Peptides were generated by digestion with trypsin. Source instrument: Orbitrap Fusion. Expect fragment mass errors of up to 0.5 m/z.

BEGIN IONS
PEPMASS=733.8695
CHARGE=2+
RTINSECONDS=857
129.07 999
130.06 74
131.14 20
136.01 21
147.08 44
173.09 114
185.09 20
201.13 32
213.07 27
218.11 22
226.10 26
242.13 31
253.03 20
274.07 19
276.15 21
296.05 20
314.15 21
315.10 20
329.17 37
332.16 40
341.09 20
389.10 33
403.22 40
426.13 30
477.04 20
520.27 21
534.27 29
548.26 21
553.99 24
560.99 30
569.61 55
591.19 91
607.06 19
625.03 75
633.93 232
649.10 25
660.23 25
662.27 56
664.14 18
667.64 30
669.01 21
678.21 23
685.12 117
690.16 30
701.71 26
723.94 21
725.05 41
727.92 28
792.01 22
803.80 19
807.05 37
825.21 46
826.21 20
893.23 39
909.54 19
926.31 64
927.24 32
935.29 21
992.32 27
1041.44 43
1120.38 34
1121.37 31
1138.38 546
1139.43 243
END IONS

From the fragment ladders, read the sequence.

Since the precursor at m/z 733.8695 has charge 2+, its neutral mass is 1465.724 Da.

y series read C-terminus first; origin at water plus a proton (19.018):
y1 147.08: +128.06 = K/Q
y2 218.11: +71.03 = A
y3 332.16: +114.05 = N
y4 403.22: +71.06 = A
y5 534.27: +131.05 = M
y6 591.19: +56.92 = G
y7 662.27: +71.08 = A
y9 926.31: +264.04 = maybe T + Y; order not shown
y10 1041.44: +115.13 = D
y11 1138.38: +96.94 = P
Whole peptide (MH+) minus the last y ion: 328.35 = residues left unassigned

Starting from a proton (1.007), the b series reads from the N-terminus:
b? 329.17: +328.16 = residues left unassigned
b? 426.13: +96.96 = P

From these steps alone: [gap 328.16]PD[gap 264.04]AGMANA(K/Q).

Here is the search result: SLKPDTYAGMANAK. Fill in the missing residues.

The gap of 328.16 is SLK, calculated 328.211.
The gap of 264.04 is TY, calculated 264.111.
Whole peptide: calculated 1465.724 Da, measured 1465.724.

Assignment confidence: 99%
Annotated peaks: 129.07 -> y1-18; 136.01 -> imm. Y; 147.08 -> y1; 173.09 -> a2; 218.11 -> y2; 314.15 -> y3-18; 329.17 -> b3; 332.16 -> y3; 403.22 -> y4; 426.13 -> b4; 534.27 -> y5; 591.19 -> y6; 633.93 -> y12^2; 662.27 -> y7; 926.31 -> y9; 927.24 -> y9 iso1; 1041.44 -> y10; 1120.38 -> y11-18; 1138.38 -> y11; 1139.43 -> y11 iso1